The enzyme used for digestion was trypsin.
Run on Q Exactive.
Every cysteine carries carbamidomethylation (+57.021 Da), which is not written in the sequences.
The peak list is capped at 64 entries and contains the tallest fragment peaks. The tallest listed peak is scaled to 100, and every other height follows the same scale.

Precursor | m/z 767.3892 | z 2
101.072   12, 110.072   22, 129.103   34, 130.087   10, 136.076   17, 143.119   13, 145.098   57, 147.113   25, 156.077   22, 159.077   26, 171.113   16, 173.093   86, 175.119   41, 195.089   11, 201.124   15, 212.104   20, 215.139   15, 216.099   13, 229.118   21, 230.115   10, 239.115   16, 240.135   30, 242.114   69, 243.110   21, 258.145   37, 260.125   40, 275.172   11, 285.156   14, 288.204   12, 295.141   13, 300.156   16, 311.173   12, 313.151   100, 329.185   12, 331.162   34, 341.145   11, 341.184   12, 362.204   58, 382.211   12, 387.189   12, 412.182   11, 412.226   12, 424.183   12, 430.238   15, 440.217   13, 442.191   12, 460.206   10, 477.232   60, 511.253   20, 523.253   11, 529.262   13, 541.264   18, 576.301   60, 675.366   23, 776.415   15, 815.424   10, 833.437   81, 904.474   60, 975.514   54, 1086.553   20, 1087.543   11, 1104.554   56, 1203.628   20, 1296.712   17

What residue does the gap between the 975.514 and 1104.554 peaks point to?
The residue matching the gap of 129.040 is glutamate (E), residue mass 129.043.

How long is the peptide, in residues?
The peptide is 16 residues long.

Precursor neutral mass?
The m/z less the proton mass (1.00728), all multiplied by 2, is 1532.764 Da.

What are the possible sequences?
TASAVEAAGTVVDSQK [99%]

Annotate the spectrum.
101.072: imm Q, 129.103: y1-H2O, 130.087: y1-NH3, 143.119: internal AV-CO, 145.098: a2, 147.113: y1, 159.077: internal AS, 171.113: internal AV, 173.093: b2, 201.124: internal TV, 212.104: internal ASA-H2O, 216.099: internal SQ, 229.118: internal VE, 230.115: internal ASA, 242.114: b3-H2O, 258.145: y2-NH3, 260.125: b3, 275.172: y2, 300.156: internal AVE, 313.151: b4-H2O, 329.185: internal ASAV, 331.162: b4, 362.204: y3, 387.189: internal SAVE, 460.206: y4-NH3, 477.232: y4, 541.264: b6-H2O, 576.301: y5, 675.366: y6, 776.415: y7, 815.424: y8-H2O, 833.437: y8, 904.474: y9, 975.514: y10, 1086.553: y11-H2O, 1104.554: y11, 1203.628: y12